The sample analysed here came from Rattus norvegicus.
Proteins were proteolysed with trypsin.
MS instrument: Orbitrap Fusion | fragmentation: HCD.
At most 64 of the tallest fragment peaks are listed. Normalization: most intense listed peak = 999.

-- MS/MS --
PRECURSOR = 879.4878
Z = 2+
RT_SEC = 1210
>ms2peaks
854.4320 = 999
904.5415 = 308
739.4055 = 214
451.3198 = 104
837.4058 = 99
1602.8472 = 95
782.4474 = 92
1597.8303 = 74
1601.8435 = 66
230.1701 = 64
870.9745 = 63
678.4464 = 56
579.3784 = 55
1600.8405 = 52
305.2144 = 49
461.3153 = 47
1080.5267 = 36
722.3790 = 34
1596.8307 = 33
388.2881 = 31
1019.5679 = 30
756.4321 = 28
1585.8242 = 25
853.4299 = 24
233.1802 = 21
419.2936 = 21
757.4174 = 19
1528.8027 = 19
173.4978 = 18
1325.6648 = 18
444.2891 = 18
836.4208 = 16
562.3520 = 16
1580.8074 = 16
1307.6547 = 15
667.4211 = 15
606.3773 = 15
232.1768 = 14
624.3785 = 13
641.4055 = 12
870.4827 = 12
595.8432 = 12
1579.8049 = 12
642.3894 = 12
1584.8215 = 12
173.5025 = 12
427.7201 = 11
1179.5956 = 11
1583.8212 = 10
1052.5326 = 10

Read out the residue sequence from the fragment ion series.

The precursor sits at m/z 879.4878 with charge 2+, so the neutral mass is 1756.961 Da.

Beginning at water plus a proton (19.018), read the y ions from the C-terminus:
y1 451.3198: +432.3020 = K(+304.21)
y2 579.3784: +128.0586 = Q
y3 678.4464: +99.0680 = V
y5 904.5415: +226.0951 = a gap that may be E + P (this step gives no order)
y6 1019.5679: +115.0264 = D
Taking the last y ion from MH+ leaves 738.40 = unidentified residues

The b-ion series, read from the N-terminus, with a start of 1.007 (one proton):
b1 461.3153: +460.3080 = R with the terminal +304.21
b2 624.3785: +163.0632 = Y
b3 739.4055: +115.0270 = D
b4 854.4320: +115.0265 = D
b6 1080.5267: +226.0947 = a gap that may be E + P (this step gives no order)
b7 1179.5956: +99.0689 = V
b8 1307.6547: +128.0591 = Q
Remaining mass between the last b ion and MH+ - H2O: 432.30 = K(+304.21)

Partial sequence: (tmtpro)-RYDD(226.0947 Da)VQK(tmtpro).

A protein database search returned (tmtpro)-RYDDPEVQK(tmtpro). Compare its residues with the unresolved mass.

Gap 226.0947 -> PE (226.095)
Whole peptide: calculated 1756.960 Da, measured 1756.961.

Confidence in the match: 0.99
Assigned peaks:
| m/z | ion |
|---|---|
| 451.3198 | y1 |
| 579.3784 | y2 |
| 678.4464 | y3 |
| 904.5415 | y5 |
| 1019.5679 | y6 |
| 461.3153 | b1 |
| 624.3785 | b2 |
| 739.4055 | b3 |
| 854.4320 | b4 |
| 427.7201 | b4++ |
| 1080.5267 | b6 |
| 1179.5956 | b7 |
| 1307.6547 | b8 |
| 562.3520 | y2-NH3 |
| 722.3790 | b3-NH3 |
| 836.4208 | b4-H2O |
| 837.4058 | b4-NH3 |
| 1052.5326 | a6 |
| 870.4827 | precursor-H2O++ |
| 870.9745 | precursor-NH3++ |
| 305.2144 | tag ion |